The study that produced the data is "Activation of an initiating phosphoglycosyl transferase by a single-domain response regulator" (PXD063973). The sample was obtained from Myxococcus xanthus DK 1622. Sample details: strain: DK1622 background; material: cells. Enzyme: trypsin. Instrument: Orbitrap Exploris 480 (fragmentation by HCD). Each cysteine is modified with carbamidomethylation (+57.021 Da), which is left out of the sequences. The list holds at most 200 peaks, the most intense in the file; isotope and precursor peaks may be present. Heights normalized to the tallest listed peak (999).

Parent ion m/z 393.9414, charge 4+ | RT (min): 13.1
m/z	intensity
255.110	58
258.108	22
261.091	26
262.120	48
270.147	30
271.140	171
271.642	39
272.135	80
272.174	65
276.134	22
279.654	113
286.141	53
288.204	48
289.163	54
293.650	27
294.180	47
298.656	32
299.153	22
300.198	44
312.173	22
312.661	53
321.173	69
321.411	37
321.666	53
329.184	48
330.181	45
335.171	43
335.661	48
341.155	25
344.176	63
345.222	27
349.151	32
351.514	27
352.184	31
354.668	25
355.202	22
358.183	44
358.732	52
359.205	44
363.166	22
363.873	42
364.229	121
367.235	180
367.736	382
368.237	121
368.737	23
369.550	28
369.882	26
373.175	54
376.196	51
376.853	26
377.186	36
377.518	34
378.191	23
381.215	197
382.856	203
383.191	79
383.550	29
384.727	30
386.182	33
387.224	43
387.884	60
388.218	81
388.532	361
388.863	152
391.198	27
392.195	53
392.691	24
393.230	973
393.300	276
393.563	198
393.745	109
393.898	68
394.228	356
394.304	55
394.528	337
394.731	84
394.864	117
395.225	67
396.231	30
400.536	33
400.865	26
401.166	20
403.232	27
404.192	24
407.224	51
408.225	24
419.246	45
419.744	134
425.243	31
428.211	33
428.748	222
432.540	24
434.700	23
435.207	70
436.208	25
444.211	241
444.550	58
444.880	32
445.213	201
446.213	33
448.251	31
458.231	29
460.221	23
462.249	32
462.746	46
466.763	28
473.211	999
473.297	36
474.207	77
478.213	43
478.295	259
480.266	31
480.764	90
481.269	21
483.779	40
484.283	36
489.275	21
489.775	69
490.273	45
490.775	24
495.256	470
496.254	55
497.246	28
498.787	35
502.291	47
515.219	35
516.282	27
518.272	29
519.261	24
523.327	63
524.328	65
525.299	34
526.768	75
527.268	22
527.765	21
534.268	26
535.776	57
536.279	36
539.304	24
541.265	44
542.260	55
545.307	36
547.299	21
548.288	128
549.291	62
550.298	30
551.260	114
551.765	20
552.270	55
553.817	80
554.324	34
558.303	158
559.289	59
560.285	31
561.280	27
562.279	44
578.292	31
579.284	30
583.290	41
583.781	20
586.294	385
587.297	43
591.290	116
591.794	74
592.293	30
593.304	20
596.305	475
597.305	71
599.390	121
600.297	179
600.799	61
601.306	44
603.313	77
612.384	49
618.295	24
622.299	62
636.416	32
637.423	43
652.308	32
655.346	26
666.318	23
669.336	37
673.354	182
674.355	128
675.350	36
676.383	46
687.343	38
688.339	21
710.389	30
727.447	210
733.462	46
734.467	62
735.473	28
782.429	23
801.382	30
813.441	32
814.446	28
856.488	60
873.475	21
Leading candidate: ELMEEQHKEMLR (high, 90%)
Theoretical neutral mass: 1571.7436 Da
Error: -4.5 ppm
Bond coverage: 8 of 11
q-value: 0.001
Residues whose order the peaks leave open: E1-L2, E5-Q6, L11-R12
Fragment ions: y2 at 288.20, y5-NH3 2+ at 330.18, y9 3+ at 400.54, y6 2+ at 407.22, y3 at 419.25, y10 3+ at 444.21, y7-H2O 2+ at 462.25, y7-NH3 2+ at 462.75, y8-H2O 2+ at 526.77, y8-H2O 2+ M+1 at 527.27, y8-H2O 2+ M+2 at 527.77, y8 2+ at 535.78, y8 2+ M+1 at 536.28, y4 at 548.29, y4 M+1 at 549.29, y4 M+2 at 550.30, y9-H2O 2+ at 591.29, y9-H2O 2+ M+1 at 591.79, y9-H2O 2+ M+2 at 592.29, y9 2+ at 600.30, y9 2+ M+1 at 600.80, y9 2+ M+2 at 601.31, y5 at 676.38, y6 at 813.44, y6 M+1 at 814.45
Looks chimeric with: DRSNLTNFSK, 3+, precursor 394.53. Ions: b2 at 272.14, y3 at 381.22, b4 at 473.21, y4 at 495.26, b5 at 586.29, y5 at 596.31, b6 at 687.34, b7 at 801.38